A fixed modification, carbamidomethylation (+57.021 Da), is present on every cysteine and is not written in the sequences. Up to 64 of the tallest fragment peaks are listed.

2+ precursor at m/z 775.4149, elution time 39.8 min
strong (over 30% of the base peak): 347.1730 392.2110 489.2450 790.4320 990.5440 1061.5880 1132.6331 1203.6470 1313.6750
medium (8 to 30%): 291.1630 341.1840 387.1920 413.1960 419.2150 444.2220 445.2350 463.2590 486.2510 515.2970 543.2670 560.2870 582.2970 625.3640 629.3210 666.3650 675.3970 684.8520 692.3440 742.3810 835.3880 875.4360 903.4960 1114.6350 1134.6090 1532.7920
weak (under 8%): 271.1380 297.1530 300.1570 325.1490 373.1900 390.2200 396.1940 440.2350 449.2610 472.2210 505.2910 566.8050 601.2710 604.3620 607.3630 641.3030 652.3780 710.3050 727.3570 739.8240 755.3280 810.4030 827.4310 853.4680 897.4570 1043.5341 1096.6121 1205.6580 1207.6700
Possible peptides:
1) FAQAAASLDAVITSGK (high)
Modifications: none; Mass error: +0.3 ppm; Explained intensity: 56%; Bond coverage: 11 of 15; Source protein: Starch-binding associating with outer membrane (SAMN05444388_105178, A0A1M5NZ15); Residues: 225-240; Organism: Flavobacterium johnsoniae; Residues the ladder does not order: F1-A2, S7-L8, S14-K16
Peak labels: 291.1630 y3, 392.2110 y4, 505.2910 y5, 604.3620 y6, 675.3970 y7, 790.4320 y8, 990.5440 y10, 1061.5880 y11, 1132.6331 y12, 566.8050 y12++, 1203.6470 y13, 666.3650 y14++, 347.1730 b3, 489.2450 b5, 560.2870 b6, 875.4360 b9, 472.2210 b5-NH3, 543.2670 b6-NH3, 742.3810 b8-H2O, 271.1380 int. AQA, 300.1570 int. LDA

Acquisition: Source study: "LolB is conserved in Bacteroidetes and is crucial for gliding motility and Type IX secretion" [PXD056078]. This one is from Flavobacterium johnsoniae. The protease used was trypsin. Instrument of acquisition: timsTOF Pro.